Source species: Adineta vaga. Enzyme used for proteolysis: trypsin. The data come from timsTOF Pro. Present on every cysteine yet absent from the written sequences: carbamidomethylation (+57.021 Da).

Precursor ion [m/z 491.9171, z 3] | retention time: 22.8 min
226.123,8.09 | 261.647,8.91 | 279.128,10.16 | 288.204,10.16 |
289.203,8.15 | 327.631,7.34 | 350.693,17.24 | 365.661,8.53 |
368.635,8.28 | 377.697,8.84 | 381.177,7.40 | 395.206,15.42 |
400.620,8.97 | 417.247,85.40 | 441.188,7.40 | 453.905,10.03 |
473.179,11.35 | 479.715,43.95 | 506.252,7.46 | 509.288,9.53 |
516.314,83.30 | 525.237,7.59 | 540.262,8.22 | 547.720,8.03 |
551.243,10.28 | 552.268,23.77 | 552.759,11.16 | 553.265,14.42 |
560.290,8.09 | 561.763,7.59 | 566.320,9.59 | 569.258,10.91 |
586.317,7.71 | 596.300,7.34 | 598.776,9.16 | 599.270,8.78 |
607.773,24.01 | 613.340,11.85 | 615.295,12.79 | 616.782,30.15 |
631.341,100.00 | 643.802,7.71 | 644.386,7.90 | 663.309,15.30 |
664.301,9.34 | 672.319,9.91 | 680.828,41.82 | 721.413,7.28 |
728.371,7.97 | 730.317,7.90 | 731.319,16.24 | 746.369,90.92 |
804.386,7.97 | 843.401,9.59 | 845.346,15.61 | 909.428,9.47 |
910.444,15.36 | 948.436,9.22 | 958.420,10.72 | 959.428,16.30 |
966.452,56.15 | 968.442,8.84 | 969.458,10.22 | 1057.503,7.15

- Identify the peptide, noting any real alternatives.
  LKEHGYN[+0.9840]DVELR
Match confidence: 0.99
Could also be: n/a

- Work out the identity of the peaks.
  y5 (631.341) | y6 (746.369) | y3 (417.247) | y4 (516.314) | y8 (966.452) | b8^2 (479.715) | y11^2 (680.828) | y10^2 (616.782) | y10-H2O^2 (607.773) | y9^2 (552.268) | internal-KEH (395.206) | y5-H2O (613.340) | internal-HGYN[+0.9840] (473.179) | b8 (958.420) | y2 (288.204) | y11-NH3^2 (672.319) | b7 (843.401) | y7 (909.428) | y8-H2O (948.436) | b6 (728.371) | b9 (1057.503)

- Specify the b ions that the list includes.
  b6, b7, b8 and b9.

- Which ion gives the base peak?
  Ion: y5. m/z: 631.341. Corresponds to the last 5 residues (DVELR), charge 1+.

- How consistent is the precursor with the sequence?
  +2.4 ppm, based on a calculated m/z of 491.9159.

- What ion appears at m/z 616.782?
  For m/z 616.782, the assignment is y10^2: the last 10 residues (EHGYNDVELR), charge 2+.